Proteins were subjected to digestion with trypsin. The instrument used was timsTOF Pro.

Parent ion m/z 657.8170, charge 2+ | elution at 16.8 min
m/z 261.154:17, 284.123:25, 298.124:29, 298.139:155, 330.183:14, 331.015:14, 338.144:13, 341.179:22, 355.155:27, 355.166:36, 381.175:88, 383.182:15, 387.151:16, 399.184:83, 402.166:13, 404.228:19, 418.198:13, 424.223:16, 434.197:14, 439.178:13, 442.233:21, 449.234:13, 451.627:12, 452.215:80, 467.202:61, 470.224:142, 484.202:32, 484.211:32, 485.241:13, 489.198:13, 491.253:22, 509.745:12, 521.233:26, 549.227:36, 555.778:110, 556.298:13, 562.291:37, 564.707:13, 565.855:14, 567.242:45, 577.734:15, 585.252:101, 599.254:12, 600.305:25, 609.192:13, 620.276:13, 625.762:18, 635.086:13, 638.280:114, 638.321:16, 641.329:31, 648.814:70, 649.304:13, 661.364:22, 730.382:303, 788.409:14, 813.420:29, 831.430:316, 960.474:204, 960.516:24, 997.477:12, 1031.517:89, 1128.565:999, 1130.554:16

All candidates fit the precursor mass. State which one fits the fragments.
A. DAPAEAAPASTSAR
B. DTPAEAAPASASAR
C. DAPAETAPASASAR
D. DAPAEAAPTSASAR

C: DAPAETAPASASAR.

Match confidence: confident
Fragment assignments: b3 at 284.123, PAE internal at 298.139, y7^2+ at 330.183, TAPA internal at 341.179, b4 at 355.166, PAET internal at 399.184, y4 at 404.228, PAETA internal at 470.224, b5 at 484.202, y5 at 491.253, y12-H2O^2+ at 555.778, y6 at 562.291, b6-H2O at 567.242, b6 at 585.252, y13^2+ at 600.305, b7-H2O at 638.280, y7-H2O at 641.329, prec-H2O^2+ at 648.814, prec-NH3^2+ at 649.304, y8 at 730.382, y9-H2O at 813.420, y9 at 831.430, y10 at 960.474, y11 at 1031.517, y12 at 1128.565